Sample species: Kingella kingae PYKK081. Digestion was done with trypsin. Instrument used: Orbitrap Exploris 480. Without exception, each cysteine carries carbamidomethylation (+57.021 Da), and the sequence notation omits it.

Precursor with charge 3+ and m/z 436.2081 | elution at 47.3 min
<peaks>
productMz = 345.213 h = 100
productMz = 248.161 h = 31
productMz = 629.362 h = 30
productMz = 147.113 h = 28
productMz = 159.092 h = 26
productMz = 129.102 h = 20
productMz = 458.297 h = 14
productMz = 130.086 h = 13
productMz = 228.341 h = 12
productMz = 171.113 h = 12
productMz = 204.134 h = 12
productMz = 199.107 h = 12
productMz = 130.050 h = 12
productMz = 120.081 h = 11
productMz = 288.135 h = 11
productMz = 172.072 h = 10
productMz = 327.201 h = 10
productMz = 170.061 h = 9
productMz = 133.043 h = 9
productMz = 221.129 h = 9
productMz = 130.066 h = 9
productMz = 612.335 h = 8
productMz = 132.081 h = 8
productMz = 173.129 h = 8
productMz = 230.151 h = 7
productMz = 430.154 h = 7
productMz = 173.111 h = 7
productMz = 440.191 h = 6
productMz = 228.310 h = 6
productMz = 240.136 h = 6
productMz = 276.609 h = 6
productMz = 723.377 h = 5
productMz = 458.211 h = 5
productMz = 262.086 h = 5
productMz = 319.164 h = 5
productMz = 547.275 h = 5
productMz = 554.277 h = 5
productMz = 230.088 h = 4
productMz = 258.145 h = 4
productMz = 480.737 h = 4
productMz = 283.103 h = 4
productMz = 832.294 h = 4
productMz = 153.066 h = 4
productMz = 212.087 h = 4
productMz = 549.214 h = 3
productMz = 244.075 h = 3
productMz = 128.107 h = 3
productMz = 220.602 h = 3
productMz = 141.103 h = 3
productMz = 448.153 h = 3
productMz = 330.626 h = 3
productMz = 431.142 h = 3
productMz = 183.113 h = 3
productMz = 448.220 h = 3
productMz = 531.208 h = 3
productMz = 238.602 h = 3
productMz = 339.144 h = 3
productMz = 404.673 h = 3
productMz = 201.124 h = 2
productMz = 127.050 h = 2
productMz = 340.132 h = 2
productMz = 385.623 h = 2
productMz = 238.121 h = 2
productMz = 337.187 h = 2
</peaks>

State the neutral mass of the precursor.
1305.602 Da, which is the difference m/z − 1.00728 multiplied by 3.

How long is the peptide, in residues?
11 residues.

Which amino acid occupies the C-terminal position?
It is lysine (K).

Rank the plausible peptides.
#1 WTCTEGNLPTK - 99%

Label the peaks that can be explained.
129.102 y1-H2O
130.086 y1-NH3
133.043 imm(C(cam))
147.113 y1
159.092 imm(W)
171.113 internal PT-CO
172.072 internal GN
173.111 y3 2+
199.107 internal PT
230.151 y2-H2O
244.075 internal TC-H2O
248.161 y2
262.086 internal TC
288.135 b2
327.201 y3-H2O
345.213 y3
430.154 b3-H2O
448.153 internal CTEG
458.297 y4
531.208 b4-H2O
549.214 b4
612.335 y6-NH3
629.362 y6
832.294 b7-NH3

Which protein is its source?
PilA1 (pilA1, B6SE73), residues 130 to 140.

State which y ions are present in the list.
y1, y2, y3, y4 and y6.